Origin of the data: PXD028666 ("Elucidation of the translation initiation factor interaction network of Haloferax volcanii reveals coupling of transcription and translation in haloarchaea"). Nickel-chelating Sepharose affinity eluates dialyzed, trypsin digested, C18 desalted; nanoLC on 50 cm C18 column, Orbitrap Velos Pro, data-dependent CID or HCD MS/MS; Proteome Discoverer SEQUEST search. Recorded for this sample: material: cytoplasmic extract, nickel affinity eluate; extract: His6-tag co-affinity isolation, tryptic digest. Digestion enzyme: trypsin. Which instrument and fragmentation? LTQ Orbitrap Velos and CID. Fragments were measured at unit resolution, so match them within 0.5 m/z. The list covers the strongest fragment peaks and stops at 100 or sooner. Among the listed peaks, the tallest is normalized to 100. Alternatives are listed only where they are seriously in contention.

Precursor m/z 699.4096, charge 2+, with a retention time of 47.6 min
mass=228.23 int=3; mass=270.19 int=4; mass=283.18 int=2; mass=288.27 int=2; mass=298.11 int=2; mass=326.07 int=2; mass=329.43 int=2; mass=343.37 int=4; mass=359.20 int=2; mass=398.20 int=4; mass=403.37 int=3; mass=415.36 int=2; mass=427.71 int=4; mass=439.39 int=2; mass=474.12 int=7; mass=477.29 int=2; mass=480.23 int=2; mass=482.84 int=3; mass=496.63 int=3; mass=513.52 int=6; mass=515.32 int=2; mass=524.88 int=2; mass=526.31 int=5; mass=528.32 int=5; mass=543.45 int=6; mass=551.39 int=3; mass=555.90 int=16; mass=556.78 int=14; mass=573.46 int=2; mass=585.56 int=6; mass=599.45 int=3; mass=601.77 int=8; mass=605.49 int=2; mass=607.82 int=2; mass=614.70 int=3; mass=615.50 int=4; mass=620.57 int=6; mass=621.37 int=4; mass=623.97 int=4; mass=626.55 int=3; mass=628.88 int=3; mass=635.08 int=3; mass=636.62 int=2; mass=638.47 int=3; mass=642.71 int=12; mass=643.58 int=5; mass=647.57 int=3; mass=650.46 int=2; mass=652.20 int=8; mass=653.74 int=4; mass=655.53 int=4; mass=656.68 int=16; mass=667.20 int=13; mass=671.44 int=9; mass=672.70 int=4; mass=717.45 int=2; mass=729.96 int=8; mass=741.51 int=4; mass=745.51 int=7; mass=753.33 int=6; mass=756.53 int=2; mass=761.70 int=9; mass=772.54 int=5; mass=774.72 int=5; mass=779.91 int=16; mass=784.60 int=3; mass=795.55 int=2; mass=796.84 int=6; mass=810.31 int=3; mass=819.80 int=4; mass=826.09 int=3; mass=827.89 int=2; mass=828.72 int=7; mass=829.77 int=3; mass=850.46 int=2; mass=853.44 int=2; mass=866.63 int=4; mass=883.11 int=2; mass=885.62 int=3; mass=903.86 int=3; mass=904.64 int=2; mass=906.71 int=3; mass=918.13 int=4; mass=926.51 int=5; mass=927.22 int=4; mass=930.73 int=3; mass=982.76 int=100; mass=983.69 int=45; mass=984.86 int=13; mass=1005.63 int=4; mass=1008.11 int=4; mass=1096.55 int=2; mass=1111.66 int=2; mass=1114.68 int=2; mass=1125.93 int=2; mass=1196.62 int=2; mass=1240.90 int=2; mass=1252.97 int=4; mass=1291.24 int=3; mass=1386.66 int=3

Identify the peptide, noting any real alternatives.
* TSVKPGSVGPTLVR | secure

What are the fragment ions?
b5 513.52, y11++ 555.90, y5 585.56, y6 642.71, y6 isotope 643.58, b9-H2O 795.55, y8 828.72, y8 isotope 829.77, y9 885.62, y10 982.76, y10 isotope 983.69